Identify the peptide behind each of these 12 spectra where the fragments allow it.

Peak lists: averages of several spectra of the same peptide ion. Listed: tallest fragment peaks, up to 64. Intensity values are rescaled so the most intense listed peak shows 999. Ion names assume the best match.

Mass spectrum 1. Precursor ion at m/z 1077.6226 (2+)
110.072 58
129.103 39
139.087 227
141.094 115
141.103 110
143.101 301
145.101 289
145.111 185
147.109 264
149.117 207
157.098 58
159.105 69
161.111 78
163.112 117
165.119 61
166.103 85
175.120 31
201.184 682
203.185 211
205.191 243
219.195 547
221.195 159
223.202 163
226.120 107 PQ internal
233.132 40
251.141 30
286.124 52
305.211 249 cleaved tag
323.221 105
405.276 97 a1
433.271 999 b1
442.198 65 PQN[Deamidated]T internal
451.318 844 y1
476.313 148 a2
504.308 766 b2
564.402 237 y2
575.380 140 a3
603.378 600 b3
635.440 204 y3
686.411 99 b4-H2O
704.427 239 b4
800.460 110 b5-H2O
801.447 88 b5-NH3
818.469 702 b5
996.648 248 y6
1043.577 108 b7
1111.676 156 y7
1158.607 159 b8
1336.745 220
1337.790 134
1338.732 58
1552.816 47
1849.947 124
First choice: [iTRAQ8plex]-QAVTNPQN[Deamidated]TLFAIK[iTRAQ8plex] [almost certain, 99%]

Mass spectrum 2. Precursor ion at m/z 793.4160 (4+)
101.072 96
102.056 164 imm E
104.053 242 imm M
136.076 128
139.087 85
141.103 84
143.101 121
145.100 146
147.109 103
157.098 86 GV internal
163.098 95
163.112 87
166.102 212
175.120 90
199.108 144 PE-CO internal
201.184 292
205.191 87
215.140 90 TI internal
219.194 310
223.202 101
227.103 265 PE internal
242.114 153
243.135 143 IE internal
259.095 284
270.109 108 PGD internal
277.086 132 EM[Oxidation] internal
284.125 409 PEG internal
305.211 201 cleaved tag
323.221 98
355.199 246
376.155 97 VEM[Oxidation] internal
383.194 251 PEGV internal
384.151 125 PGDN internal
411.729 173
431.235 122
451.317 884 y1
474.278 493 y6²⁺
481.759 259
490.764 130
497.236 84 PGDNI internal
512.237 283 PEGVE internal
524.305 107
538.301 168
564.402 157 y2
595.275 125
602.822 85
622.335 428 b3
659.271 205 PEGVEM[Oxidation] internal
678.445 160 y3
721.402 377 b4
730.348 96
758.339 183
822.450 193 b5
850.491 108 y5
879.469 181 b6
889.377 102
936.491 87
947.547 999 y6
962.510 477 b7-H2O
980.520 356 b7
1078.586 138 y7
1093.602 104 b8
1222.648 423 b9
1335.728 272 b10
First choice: [iTRAQ8plex]-TTDVTGTIELPEGVEM[Oxidation]VMPGDNIK[iTRAQ8plex] [highly likely, 85%]; or [iTRAQ8plex]-TTDVTGTIELPEGVEMVM[Oxidation]PGDNIK[iTRAQ8plex] [less likely, 15%]

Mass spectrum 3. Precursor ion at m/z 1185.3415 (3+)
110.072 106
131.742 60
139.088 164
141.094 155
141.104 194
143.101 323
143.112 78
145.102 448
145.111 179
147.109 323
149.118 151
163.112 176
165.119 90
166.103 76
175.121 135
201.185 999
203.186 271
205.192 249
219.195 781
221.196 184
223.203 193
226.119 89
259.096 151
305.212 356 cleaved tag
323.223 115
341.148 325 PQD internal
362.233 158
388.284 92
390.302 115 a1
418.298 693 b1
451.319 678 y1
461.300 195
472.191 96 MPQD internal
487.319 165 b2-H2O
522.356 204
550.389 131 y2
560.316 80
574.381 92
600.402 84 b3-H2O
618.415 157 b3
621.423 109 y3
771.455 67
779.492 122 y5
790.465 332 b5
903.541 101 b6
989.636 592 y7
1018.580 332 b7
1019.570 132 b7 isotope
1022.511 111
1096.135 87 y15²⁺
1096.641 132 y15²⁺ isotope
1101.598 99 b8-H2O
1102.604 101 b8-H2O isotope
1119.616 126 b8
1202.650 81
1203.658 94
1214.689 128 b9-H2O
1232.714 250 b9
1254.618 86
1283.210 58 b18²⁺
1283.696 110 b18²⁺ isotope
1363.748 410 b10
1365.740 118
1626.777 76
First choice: [iTRAQ8plex]-LSLGDLDTLMPQDMINAK[iTRAQ8plex]PISAAVK[iTRAQ8plex] [almost certain, 99%]

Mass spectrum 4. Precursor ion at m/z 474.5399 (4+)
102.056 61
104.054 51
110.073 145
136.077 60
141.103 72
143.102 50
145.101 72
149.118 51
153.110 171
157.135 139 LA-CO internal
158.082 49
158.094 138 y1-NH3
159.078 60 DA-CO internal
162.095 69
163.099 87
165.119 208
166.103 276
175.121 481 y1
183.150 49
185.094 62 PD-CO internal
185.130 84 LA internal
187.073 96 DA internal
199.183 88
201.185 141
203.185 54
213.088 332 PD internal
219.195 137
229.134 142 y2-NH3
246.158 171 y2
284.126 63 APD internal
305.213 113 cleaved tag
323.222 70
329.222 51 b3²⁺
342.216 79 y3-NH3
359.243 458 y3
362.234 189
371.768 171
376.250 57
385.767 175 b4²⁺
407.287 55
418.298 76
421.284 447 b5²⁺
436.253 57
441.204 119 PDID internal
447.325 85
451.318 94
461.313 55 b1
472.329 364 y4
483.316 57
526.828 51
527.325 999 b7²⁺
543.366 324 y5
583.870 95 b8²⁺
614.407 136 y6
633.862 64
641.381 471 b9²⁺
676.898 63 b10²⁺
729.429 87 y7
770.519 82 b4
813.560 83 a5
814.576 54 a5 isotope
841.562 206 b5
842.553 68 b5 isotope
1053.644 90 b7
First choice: [iTRAQ8plex]-RVPLAPDIDAAIIAR [almost certain, 99%]

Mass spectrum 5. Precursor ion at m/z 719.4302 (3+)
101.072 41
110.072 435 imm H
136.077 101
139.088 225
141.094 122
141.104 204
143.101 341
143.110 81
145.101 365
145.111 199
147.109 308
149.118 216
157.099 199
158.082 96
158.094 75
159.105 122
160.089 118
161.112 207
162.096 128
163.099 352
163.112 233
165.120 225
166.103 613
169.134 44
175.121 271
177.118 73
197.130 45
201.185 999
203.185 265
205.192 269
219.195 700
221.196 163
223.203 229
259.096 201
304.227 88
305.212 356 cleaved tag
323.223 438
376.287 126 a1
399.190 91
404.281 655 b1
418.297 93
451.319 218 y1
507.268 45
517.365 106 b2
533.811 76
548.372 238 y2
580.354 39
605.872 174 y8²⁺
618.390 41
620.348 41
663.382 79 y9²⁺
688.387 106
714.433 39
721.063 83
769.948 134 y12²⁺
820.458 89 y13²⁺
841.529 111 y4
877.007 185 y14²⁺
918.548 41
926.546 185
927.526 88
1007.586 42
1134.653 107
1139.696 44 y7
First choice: [iTRAQ8plex]-VLTGGVDANALHRPK[iTRAQ8plex] [almost certain, 99%]

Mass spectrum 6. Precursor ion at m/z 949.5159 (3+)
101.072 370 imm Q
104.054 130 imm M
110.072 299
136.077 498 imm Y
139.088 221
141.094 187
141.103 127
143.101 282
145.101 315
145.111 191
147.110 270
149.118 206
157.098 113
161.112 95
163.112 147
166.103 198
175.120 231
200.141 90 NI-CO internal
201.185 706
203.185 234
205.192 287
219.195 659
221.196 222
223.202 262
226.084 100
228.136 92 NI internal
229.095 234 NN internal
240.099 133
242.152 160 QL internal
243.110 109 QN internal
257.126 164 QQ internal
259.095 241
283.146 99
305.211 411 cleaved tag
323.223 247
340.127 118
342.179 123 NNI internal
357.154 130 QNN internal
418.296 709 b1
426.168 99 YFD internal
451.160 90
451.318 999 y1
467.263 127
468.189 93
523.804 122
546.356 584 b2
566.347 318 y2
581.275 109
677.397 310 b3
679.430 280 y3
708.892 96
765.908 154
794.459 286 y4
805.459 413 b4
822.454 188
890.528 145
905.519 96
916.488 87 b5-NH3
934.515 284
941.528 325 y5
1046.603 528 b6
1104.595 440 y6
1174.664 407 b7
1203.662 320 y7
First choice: [iTRAQ8plex]-LQMQQLQQNNIVYFDLDK[iTRAQ8plex] [almost certain, 99%]

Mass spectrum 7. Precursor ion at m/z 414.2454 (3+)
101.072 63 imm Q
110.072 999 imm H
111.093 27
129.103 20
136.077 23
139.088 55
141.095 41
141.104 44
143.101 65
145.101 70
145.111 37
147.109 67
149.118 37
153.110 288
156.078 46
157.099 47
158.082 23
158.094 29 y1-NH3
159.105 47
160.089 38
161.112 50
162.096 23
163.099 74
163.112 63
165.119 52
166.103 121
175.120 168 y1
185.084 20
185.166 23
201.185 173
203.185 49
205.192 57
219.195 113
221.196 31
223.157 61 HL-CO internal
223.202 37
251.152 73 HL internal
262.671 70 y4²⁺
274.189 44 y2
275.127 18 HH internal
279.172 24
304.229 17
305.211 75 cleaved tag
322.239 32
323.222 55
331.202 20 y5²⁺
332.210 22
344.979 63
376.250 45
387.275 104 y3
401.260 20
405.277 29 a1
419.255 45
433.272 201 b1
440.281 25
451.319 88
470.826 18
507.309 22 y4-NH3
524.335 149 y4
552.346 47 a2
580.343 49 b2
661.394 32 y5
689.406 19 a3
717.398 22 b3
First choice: [iTRAQ8plex]-QFHHLVR [almost certain, 99%]

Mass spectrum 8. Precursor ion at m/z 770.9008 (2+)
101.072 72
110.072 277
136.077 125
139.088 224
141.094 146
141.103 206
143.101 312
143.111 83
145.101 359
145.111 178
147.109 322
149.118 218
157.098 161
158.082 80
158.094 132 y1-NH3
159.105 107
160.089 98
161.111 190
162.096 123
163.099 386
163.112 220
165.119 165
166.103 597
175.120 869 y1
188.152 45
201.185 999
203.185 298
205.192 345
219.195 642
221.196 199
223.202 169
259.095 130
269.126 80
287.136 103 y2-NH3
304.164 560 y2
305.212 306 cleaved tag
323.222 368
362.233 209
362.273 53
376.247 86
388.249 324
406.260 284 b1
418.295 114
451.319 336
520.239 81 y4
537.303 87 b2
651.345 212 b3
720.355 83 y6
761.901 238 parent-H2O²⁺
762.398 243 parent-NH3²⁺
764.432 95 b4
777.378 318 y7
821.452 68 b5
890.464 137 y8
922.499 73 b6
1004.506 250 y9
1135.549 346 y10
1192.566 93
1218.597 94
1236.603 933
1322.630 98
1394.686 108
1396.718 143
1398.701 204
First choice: [iTRAQ8plex]-TMNLGTVSEER [almost certain, 99%]

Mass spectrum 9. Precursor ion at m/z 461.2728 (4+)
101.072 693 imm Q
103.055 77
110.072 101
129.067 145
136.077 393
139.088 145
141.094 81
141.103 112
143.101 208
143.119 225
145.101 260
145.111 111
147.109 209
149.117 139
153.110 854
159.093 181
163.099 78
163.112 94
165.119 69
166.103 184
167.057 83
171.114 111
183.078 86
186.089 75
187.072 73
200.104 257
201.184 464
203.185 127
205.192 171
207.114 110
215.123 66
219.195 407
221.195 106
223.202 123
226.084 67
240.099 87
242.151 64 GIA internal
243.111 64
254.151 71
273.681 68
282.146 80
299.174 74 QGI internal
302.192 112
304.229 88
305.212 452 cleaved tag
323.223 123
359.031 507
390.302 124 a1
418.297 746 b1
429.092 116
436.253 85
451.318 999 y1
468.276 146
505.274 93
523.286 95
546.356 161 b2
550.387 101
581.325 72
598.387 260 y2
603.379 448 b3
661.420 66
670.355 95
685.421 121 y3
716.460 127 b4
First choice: [iTRAQ8plex]-LQGIAQQNSFK[iTRAQ8plex] [almost certain, 99%]

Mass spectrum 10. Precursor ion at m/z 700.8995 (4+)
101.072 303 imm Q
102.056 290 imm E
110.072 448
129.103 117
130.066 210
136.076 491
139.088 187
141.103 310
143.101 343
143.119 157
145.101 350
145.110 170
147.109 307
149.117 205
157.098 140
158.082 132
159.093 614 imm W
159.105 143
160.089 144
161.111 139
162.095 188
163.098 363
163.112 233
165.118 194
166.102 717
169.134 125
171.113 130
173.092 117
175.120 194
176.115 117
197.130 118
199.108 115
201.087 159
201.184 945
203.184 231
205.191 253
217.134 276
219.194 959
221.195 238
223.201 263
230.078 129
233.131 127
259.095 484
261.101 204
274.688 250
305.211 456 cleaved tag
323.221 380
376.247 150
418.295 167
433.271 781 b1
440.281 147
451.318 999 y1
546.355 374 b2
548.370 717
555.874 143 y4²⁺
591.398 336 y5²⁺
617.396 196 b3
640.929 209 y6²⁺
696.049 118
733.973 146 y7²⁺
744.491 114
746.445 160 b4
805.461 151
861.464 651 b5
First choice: [iTRAQ8plex]-QLAEDPFNN[Deamidated]WVALNK[iTRAQ8plex]K[iTRAQ8plex] [about even, 55%]; or [iTRAQ8plex]-QLAEDPFN[Deamidated]NWVALNK[iTRAQ8plex]K[iTRAQ8plex] [about even, 45%]

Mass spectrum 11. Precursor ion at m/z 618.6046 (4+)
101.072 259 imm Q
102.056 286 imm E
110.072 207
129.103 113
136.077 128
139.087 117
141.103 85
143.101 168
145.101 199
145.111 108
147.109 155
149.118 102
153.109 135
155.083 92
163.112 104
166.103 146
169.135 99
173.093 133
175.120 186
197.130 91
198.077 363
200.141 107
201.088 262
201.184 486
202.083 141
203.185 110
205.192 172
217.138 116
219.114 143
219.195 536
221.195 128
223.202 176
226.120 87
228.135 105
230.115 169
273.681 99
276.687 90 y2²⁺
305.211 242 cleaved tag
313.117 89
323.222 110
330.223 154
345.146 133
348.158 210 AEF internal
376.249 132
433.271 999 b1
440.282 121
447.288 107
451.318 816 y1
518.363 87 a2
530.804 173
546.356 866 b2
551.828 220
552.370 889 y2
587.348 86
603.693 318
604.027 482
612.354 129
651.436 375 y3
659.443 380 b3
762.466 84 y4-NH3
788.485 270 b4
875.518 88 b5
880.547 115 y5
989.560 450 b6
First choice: [iTRAQ8plex]-QLIESNIAEFAATQVTK[iTRAQ8plex] [almost certain, 99%]

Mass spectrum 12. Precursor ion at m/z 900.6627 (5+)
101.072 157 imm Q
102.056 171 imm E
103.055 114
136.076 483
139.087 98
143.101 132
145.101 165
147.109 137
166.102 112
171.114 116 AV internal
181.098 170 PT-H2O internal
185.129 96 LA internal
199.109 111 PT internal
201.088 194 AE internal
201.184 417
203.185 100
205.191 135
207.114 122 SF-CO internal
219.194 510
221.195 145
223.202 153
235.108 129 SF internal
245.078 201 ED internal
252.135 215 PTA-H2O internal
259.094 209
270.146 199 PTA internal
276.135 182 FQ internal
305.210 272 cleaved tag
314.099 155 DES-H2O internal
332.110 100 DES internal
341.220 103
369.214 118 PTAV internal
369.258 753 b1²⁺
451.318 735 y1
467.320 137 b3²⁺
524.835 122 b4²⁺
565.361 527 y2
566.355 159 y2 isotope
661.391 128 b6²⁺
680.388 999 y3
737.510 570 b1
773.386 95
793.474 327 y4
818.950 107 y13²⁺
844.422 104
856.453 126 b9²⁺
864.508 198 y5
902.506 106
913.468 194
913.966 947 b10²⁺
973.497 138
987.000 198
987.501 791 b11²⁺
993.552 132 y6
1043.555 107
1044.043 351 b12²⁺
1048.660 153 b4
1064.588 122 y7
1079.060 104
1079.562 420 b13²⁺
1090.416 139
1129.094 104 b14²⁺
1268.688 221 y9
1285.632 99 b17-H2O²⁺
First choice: [iTRAQ8plex]-K[iTRAQ8plex]PVN[Deamidated]SWTC[Carbamidomethyl]EDFLAVDESFQPTAVGFAEALN[Deamidated]NK[iTRAQ8plex] [more likely than not, 80%]; or [iTRAQ8plex]-K[iTRAQ8plex]PVN[Deamidated]SWTC[Carbamidomethyl]EDFLAVDESFQPTAVGFAEALNN[Deamidated]K[iTRAQ8plex] [less likely, 20%]

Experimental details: The sample originates from Escherichia coli. Precursors were fragmented using HCD.